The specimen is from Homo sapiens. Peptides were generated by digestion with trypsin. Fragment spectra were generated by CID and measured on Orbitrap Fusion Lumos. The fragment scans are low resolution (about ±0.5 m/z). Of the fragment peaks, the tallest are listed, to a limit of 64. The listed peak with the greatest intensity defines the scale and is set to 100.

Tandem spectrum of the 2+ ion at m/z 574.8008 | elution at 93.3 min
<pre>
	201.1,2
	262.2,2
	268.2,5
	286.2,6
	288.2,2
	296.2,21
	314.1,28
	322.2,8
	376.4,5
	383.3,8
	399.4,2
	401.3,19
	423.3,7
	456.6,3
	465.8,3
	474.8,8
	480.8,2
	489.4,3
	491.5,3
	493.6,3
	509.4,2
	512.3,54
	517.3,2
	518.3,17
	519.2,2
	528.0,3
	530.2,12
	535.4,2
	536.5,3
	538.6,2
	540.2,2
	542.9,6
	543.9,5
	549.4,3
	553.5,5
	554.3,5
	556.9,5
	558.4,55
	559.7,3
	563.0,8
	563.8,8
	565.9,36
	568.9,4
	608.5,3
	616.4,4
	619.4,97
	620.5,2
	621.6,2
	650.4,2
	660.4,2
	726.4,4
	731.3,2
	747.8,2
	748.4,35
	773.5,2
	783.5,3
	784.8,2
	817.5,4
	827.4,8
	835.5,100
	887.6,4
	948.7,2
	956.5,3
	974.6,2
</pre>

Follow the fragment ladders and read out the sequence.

Precursor at m/z 574.8008 and 2+, hence neutral mass 1147.587 Da.

The y ions, taken from the C-terminus, build up from water plus a proton (19.018):
y2 322.2: +303.2 = a gap that may be F + R, or M(+15.99) + R (this step gives no order)
y3 423.3: +101.1 = T
y5 619.4: +196.1 = a gap that may be P + V (this step gives no order)
y6 748.4: +129.0 = E
y7 835.5: +87.1 = S
End of the y ladder to MH+: 313.1 = a gap that this step does not resolve

b series | from N-terminus | start H+ (1.007):
b2 201.1: +200.1 = a gap that may be A + E, or L/I + S, or T + V (this step gives no order)
b3 314.1: +113.0 = L/I
b4 401.3: +87.2 = S
b5 530.2: +128.9 = E
b7 726.4: +196.2 = a gap that may be P + V (this step gives no order)
b8 827.4: +101.0 = T
b9 974.6: +147.2 = F
Whole peptide (MH+, less water) minus the last b ion: 156.0 = R

Sequence with mass gaps: [200.1]LSE[196.2]TFR. Any L could be I.

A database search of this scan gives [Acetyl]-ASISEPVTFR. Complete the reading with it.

Gap 200.1 -> [Acetyl]-AS (200.080)
Gap 196.2 -> PV (196.121)
Total: 1147.587 Da calculated, 1147.587 Da from the precursor.

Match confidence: very high, 99%
What each peak is: 322.2 -> y2; 423.3 -> y3; 619.4 -> y5; 748.4 -> y6; 835.5 -> y7; 474.8 -> y8 2+; 518.3 -> y9 2+; 201.1 -> b2; 314.1 -> b3; 401.3 -> b4; 530.2 -> b5; 726.4 -> b7; 827.4 -> b8; 974.6 -> b9; 731.3 -> y6-NH3; 817.5 -> y7-H2O; 296.2 -> b3-H2O; 383.3 -> b4-H2O; 512.3 -> b5-H2O; 956.5 -> b9-H2O; 286.2 -> a3; 565.9 -> p-H2O 2+; 620.5 -> y5 M+1